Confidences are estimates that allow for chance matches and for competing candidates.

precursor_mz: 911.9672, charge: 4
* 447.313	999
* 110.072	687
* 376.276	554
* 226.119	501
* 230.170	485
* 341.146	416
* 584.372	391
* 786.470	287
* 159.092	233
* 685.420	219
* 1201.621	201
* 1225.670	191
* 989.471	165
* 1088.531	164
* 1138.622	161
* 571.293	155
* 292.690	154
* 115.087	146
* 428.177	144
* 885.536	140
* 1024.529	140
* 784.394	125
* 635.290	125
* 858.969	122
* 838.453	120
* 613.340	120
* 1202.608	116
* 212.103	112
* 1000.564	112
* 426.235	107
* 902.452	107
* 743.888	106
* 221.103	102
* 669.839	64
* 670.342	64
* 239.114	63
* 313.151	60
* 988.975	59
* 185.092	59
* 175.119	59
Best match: [+229.1629]-EM[+15.9949]EPLGWIHTQPNESPQLSPQDVTTHAK[+229.1629]
How sure: high
Also possible: none close
Molecular formula: C154[13C]8H252N40[15N]2O51S; Theoretical neutral mass: 3643.8346 Da; Error: +1.4 ppm; Bonds covered: 14 of 27; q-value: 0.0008; Precursor neutral mass: 3643.840 Da; Stretches of unproven order: E1-E3, P4-G6, T10-Q11, P12-S19, P20-Q21
Matched peaks: {"y1": 376.28, "y2": 447.31, "y3": 584.37, "y3^2": 292.69, "y4": 685.42, "y5": 786.47, "y6": 885.54, "y7": 1000.56, "y9": 1225.67, "y9^2": 613.34, "b3": 635.29, "b6": 902.45, "b7": 1088.53, "b8": 1201.62, "b9^2": 669.84, "b11^2": 784.39, "b3-CH4SO": 571.29, "b6-CH4SO": 838.45, "b7-CH4SO": 1024.53, "b15-H2O^2": 988.98, "b15-NH3^2": 989.47, "internal-SP": 185.09, "internal-PN": 212.10, "internal-HT-H2O": 221.10, "internal-QP": 226.12, "internal-HT": 239.11, "internal-SPQ": 313.15, "internal-PNE": 341.15, "internal-SPQL": 426.24, "internal-PNES": 428.18, "imm(H)": 110.07, "imm(W)": 159.09, "cleaved tag": 230.17, "b9^2+i": 670.34}

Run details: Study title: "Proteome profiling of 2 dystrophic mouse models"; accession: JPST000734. Sample origin: Mus musculus. The sample was digested using trypsin. How were the spectra acquired? On Q Exactive, using HCD.